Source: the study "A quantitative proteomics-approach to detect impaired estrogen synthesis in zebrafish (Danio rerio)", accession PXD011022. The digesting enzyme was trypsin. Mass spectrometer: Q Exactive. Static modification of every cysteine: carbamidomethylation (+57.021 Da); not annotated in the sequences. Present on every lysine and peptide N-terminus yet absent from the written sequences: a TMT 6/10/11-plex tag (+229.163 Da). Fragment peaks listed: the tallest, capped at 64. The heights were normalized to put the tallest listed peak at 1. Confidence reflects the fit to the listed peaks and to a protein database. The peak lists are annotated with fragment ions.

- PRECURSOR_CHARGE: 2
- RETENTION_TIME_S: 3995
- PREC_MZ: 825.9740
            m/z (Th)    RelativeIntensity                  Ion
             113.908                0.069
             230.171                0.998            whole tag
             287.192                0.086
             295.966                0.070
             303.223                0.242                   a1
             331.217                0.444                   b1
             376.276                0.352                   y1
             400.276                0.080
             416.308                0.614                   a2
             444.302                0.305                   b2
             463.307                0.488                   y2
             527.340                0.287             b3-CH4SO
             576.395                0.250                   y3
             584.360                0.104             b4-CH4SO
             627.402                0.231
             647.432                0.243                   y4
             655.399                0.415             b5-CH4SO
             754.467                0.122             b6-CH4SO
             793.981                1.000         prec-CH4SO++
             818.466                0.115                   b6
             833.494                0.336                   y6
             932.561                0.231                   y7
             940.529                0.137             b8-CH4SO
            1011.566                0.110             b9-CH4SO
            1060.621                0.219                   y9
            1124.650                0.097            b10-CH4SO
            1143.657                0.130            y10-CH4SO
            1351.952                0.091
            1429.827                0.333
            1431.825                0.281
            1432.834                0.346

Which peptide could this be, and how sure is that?
* TIM(+15.99)GAVGEAISK: secure

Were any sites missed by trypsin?
Count: 0.

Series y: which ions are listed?
y1, y2, y3, y4, y6, y7 and y9.

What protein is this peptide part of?
Hemoglobin subunit alpha (hbaa1, Q90487), residues 63 to 74 (other genes whose proteins hold it: 1).